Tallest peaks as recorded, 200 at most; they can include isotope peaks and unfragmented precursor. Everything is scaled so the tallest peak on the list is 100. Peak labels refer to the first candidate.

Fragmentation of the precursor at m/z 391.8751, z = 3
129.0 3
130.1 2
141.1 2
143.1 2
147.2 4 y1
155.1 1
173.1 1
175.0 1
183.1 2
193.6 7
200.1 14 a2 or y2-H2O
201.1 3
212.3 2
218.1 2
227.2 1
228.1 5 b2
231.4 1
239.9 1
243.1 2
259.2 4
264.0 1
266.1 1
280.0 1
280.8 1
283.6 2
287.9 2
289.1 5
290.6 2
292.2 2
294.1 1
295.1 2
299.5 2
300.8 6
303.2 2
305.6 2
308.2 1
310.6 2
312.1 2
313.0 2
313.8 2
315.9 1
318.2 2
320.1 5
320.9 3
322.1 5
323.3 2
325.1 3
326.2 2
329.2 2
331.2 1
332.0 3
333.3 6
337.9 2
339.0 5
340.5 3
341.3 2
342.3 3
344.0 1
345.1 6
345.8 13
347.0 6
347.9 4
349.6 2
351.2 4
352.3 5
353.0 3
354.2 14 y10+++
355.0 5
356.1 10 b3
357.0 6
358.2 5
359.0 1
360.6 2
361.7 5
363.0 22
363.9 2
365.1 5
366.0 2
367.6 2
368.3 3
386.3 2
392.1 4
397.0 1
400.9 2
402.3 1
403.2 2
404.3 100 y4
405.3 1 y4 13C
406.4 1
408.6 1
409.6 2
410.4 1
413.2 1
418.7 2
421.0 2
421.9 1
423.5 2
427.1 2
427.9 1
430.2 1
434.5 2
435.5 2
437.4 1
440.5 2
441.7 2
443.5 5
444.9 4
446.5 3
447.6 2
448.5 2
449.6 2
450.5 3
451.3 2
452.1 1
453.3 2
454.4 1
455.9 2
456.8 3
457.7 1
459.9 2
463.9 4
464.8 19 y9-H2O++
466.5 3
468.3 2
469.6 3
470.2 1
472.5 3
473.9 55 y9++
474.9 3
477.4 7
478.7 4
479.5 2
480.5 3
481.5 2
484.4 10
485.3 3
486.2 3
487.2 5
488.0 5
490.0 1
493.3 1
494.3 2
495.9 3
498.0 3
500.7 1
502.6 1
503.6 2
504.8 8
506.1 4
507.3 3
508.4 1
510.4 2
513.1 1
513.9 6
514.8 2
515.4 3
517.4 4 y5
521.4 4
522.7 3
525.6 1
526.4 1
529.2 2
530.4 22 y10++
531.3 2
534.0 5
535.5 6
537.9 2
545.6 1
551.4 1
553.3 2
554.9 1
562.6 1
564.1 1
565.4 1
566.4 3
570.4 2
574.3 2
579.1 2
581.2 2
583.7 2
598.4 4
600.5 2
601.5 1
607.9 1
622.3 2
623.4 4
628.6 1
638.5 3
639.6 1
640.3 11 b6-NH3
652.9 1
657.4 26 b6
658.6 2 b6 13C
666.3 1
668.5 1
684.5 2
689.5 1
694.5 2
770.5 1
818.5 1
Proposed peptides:
* NLKEDGIS(+27.99)AAK (confidence 0.90)
Modified residues: formylation on S8
Calculated monoisotopic mass: 1172.6037 Da
Cleavages seen: 6 of 10
Order taken from the database: E4-G6, S8-A10

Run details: The study covers Mus musculus and Rattus norvegicus. Sample details: material: brain membrane fraction; treatment: affinity purification with anti-XKR6; method: Orbitrap Elite, CID top10. The digest was prepared with trypsin. Low-resolution MS/MS; allow 0.5 m/z on fragment masses.